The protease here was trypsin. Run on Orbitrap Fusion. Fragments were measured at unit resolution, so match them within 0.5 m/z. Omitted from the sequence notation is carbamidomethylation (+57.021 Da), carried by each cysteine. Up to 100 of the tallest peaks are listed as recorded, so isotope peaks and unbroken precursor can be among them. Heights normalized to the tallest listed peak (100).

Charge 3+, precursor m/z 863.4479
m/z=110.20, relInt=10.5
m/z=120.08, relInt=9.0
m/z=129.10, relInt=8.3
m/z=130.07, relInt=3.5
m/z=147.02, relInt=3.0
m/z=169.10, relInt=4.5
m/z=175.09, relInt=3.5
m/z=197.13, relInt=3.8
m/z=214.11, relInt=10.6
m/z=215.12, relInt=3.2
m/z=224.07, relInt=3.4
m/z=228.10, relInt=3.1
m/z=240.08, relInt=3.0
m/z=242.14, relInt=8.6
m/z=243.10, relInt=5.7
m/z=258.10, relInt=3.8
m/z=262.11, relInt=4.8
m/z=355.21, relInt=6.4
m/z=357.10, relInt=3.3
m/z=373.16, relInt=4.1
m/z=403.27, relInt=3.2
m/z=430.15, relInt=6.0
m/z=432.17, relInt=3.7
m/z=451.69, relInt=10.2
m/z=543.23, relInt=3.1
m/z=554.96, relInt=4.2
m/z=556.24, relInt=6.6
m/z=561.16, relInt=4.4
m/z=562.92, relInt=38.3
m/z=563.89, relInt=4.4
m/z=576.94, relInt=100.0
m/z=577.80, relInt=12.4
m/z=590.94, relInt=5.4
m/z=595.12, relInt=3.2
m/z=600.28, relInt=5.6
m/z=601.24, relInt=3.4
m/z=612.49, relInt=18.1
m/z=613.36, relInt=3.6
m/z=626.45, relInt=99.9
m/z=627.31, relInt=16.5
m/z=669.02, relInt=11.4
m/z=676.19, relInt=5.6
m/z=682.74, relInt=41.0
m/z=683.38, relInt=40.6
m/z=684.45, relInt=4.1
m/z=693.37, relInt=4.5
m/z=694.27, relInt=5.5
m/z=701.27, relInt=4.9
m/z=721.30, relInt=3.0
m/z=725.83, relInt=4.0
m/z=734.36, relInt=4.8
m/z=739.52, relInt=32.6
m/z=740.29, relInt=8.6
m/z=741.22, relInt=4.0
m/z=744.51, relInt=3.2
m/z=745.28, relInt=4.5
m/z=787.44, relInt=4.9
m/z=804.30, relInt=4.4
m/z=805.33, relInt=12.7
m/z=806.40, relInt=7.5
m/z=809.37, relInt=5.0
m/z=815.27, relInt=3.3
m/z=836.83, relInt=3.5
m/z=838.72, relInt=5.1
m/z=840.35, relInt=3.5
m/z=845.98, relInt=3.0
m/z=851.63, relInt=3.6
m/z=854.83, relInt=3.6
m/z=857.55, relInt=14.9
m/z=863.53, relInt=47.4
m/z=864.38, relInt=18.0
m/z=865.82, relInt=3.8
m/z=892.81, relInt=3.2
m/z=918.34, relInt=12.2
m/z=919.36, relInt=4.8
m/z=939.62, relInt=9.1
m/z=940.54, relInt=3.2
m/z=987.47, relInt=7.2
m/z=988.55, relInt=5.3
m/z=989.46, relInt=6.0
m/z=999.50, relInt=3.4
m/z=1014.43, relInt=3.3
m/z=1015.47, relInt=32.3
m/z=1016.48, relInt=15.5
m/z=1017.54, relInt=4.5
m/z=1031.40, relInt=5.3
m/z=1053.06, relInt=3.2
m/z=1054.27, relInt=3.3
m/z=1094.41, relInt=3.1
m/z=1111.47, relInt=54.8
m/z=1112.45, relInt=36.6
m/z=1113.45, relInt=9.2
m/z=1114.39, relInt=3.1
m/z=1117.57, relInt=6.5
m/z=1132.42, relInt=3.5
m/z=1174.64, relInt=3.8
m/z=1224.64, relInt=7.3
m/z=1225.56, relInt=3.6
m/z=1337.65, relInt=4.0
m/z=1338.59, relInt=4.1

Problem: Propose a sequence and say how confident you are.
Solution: QLIEQVFNKPASTTLNQDEAVSR
Certainty: 99%

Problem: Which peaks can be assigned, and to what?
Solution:
imm(F)	120.08
y1	175.09
a2	214.11
b2	242.14
y2	262.11
b3	355.21
y4	432.17
y5	561.16
b5	612.49
b5 iso1	613.36
y6	676.19
a6	683.38
b6-18	693.37
y7	804.30
y8	918.34
y8 iso1	919.36
y17^2+	939.62
y9	1031.40
y19^2+	1053.06
y20^2+	1117.57
y10	1132.42

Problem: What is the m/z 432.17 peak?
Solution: m/z 432.17 is labelled y4, which refers to the last 4 residues (AVSR), charge 1+.